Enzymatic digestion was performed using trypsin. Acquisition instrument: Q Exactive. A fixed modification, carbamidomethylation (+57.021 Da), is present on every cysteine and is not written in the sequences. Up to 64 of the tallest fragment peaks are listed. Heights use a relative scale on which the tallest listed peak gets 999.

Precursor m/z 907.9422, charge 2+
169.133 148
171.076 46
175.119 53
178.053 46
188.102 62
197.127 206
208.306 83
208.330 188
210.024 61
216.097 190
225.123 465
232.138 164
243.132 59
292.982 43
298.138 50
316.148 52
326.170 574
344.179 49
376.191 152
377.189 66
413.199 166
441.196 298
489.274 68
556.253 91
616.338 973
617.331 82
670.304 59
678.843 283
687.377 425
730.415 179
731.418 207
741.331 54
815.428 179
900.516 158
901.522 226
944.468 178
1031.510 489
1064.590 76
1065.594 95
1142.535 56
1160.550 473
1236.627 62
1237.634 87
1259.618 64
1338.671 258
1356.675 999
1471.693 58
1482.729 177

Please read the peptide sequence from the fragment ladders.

The precursor ion at m/z 907.9422 carries charge 2+, so its neutral mass is 1813.870 Da.

y-ion ladder, read starting at the C-terminus, from H2O plus a proton (19.018):
y1 175.119: +156.101 = R
y2 232.138: +57.019 = G
y(n) 616.338: +384.200 = residues not identified by this step
y(n) 687.377: +71.039 = A
y(n) 815.428: +128.051 = Q
y(n) 944.468: +129.040 = E
y(n) 1031.510: +87.042 = S
y(n) 1160.550: +129.040 = E
y(n) 1259.618: +99.068 = V
y(n) 1356.675: +97.057 = P
y(n) 1471.693: +115.018 = D
Gap from the last y ion to MH+: 343.18 = residues not identified by this step

Take a proton (1.007) as the start and read the b series from the N-terminus:
b2 243.132: +242.125 = a gap that could be E + L/I, or K + N
b3 344.179: +101.047 = T
b5 556.253: +212.074 = a gap that could be D + P

Together the steps give {242.125}TDPVESEQA{384.200}GR, with each open stretch written as its mass.

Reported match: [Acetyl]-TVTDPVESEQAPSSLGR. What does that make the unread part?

[Acetyl]-TV weighs 242.127, for the gap of 242.125.
PSSL weighs 384.201, for the gap of 384.200.
Its calculated mass is 1813.869 Da, and the precursor gives 1813.870.

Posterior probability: 0.99
Explained peaks:
175.119	y1 +R
232.138	y2 +G
616.338	y6
687.377	y7 +A
815.428	y8 +Q
944.468	y9 +E
1031.510	y10 +S
1160.550	y11 +E
1259.618	y12 +V
1356.675	y13 +P
678.843	y13(2+)
1471.693	y14 +D
243.132	b2 +[Acetyl]-TV
344.179	b3 +T
556.253	b5 +DP
1142.535	y11-H2O
1338.671	y13-H2O
225.123	b2-H2O
326.170	b3-H2O
441.196	b4-H2O
169.133	int PV-CO
197.127	int PV
298.138	int VTD-H2O
316.148	int VTD
413.199	int VTDP
670.304	int PVESEQ